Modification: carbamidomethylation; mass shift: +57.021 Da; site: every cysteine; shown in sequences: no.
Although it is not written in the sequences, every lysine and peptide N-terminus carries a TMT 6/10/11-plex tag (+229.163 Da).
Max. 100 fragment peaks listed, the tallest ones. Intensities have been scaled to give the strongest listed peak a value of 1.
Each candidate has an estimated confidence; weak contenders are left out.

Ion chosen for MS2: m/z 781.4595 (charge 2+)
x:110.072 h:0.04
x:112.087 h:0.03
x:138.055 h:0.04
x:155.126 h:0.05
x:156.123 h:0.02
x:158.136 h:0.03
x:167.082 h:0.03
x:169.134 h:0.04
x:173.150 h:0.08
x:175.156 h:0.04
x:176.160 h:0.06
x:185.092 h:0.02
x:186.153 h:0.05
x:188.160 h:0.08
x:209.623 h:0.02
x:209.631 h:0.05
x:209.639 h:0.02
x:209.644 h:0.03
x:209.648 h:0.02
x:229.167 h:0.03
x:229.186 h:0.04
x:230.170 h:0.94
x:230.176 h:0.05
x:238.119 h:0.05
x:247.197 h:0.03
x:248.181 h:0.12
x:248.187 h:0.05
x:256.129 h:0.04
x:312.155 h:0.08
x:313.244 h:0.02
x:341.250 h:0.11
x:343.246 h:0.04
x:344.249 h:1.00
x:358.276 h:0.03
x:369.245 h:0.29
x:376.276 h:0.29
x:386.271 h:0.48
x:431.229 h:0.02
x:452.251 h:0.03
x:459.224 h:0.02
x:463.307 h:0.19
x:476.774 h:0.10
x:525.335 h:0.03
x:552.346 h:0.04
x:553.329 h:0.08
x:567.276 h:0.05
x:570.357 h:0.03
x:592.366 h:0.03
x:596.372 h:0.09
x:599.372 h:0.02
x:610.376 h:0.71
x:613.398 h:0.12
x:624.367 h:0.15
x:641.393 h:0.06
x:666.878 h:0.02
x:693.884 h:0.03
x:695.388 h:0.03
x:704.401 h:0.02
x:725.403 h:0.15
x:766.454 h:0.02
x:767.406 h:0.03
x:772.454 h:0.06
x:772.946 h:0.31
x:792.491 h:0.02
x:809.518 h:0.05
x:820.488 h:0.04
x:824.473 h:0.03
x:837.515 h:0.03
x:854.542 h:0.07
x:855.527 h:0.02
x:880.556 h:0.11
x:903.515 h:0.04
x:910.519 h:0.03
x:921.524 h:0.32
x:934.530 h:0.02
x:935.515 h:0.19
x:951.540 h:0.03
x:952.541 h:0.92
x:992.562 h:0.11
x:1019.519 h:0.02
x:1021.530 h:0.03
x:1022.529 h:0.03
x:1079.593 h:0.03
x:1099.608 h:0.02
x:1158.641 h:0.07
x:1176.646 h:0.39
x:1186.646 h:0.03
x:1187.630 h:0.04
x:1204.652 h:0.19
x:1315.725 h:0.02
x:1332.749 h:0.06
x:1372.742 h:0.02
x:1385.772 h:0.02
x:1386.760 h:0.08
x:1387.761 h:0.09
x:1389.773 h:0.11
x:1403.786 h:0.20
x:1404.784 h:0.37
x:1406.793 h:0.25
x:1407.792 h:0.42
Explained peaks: 376.28: y1, 463.31: y2, 610.38: y3, 725.40: y4, 824.47: y5, 921.52: y6, 992.56: y7, 1079.59: y8, 1176.65: y9, 386.27: b1, 570.36: b3, 641.39: b4, 837.52: b6, 952.54: b7, 476.77: b7^2+, 1099.61: b8, 1186.65: b9, 592.37: y3-H2O, 903.52: y6-H2O, 1158.64: y9-H2O, 552.35: b3-H2O, 553.33: b3-NH3, 624.37: b4-NH3, 820.49: b6-NH3, 934.53: b7-H2O, 935.52: b7-NH3, 358.28: a1, 613.40: a4, 809.52: a6, 772.45: p-H2O^2+, 772.95: p-NH3^2+, 167.08: internal-PS-H2O, 185.09: internal-PS, 238.12: internal-PSA-H2O, 256.13: internal-PSA, 312.16: internal-PVD, 452.25: internal-PSAPV, 459.22: internal-PVDF, 567.28: internal-PSAPVD, 112.09: imm R-NH3, 230.17: tag ion
Proposed peptide: RPSAPVDFSK
ID confidence: 0.99
PTMs: only the fixed ones
Monoisotopic mass: 1560.9030 Da
Mass error: +0.9 ppm
Intensity explained: 56%
Bond coverage: 9 of 9
Neutral mass: 1560.904 Da
Order not shown by the fragments: none

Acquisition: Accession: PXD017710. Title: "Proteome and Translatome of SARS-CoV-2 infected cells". The analysed material came from Homo sapiens. Recorded for this sample: run type: fraction series; material: cells; fraction: 6. The protease used was trypsin. Recorded with HCD fragmentation (instrument: Q Exactive HF).